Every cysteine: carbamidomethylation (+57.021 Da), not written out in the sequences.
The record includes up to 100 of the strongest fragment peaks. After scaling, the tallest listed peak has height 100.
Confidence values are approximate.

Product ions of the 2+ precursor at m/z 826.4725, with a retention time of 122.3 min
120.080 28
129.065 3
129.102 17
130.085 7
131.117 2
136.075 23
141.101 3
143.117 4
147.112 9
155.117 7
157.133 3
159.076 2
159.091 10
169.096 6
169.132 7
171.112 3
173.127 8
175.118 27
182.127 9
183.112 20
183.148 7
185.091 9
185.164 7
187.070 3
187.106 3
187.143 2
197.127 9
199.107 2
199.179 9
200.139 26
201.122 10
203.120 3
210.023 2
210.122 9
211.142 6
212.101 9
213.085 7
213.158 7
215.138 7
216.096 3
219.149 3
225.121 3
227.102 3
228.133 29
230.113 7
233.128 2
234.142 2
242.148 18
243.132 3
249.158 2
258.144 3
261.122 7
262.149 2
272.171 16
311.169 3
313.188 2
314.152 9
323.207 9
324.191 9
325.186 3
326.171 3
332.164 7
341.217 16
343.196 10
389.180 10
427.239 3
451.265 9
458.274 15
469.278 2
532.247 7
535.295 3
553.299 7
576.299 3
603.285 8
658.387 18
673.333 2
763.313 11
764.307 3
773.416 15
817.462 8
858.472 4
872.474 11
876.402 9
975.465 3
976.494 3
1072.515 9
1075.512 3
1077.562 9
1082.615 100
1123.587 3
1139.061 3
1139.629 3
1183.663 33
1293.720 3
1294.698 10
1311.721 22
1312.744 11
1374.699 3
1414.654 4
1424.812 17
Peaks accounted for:
175.118  y(1) +R
262.149  y(2) +S
458.274  y(4) +PV
658.387  y(6) +SL
773.416  y(7) +D
872.474  y(8) +V
1082.615  y(10) +PL
1183.663  y(11) +T
1311.721  y(12) +Q
1424.812  y(13) +I
228.133  b(2) +QV
341.217  b(3) +I
469.278  b(4) +Q
1293.720  y(12)-H2O
1294.698  y(12)-NH3
210.122  b(2)-H2O
323.207  b(3)-H2O
324.191  b(3)-NH3
451.265  b(4)-H2O
553.299  b(5)-NH3
200.139  a(2)
817.462  precursor-H2O(2+)
169.096  VS-H2O internal
169.132  PV-CO internal
171.112  TP-CO internal
173.127  SL-CO internal
183.112  SL-H2O internal
183.148  PL-CO internal
185.164  VI-CO internal
187.106  VS internal
197.127  PV internal
199.107  TP internal
201.122  SL internal
211.142  PL internal
212.101  QT-H2O internal
213.158  VI internal
230.113  QT internal
242.148  IQ internal
325.186  IQT-H2O internal
343.196  IQT internal
Sequences that fit:
1) QVIQTPLVDSLPVSR	secure, 99%
PTMs: none
Elemental formula: C73H126N20O23
Mass error: -0.0 ppm
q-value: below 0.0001
Source protein: Myotubularin-related protein 5 (Sbf1, Q6ZPE2)
Location: 194-208
Measured neutral mass: 1650.930 Da
Order taken from the database: Q1-V2, P6-L7, S10-L11, P12-V13

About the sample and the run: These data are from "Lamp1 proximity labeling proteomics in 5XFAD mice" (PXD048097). Sample species: Mus musculus. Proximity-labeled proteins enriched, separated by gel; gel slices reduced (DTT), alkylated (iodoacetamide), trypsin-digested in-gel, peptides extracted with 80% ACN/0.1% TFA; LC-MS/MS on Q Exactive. Enzyme: trypsin. Spectra were acquired by HCD fragmentation; the instrument was Q Exactive.